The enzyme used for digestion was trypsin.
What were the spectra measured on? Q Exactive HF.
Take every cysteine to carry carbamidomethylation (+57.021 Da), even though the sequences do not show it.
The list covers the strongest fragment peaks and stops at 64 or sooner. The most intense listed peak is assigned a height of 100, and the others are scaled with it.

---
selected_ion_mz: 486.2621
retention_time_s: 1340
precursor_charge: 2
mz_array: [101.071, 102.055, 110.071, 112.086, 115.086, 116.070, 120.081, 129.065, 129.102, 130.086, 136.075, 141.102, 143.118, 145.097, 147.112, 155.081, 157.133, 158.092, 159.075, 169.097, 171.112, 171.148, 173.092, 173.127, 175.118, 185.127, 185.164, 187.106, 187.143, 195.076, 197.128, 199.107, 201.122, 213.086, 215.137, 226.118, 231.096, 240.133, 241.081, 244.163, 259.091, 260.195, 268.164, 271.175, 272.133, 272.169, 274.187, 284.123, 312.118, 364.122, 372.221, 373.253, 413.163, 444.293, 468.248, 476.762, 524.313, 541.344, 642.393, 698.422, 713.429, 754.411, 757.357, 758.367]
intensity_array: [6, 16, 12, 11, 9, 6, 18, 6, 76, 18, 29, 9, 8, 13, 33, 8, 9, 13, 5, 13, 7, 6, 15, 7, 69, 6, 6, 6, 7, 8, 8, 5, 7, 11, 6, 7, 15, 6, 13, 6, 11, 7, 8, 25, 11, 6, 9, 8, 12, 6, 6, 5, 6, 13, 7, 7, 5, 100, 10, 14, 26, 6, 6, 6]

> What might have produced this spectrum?
EEATPAVVR
Confidence: 99%

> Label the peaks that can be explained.
y5 541.344; y1 175.118; y7 713.429; y5++ 271.175; a1 102.055; a2 231.096; internal AT 173.092; internal AT-CO 145.097; b2-H2O 241.081; internal PA 169.097; y1-NH3 158.092; y4 444.293; b3-H2O 312.118; b2 259.091; R-NH3 immonium 112.086; y6 642.393; internal PA-CO 141.102; y2 274.187; internal AV-CO 143.118; internal AT-H2O 155.081; internal PAV 268.164; internal AV 171.112; b4-H2O 413.163; internal TP 199.107; y5-NH3 524.313; y3 373.253

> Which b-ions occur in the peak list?
b2.

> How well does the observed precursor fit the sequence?
We calculate m/z 486.2615, so the error is +1.3 ppm.

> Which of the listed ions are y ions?
y1, y2, y3, y4, y5, y6 and y7.

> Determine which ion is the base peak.
The peak at m/z 541.344 belongs to y5, i.e. the last 5 residues (PAVVR), charge 1+.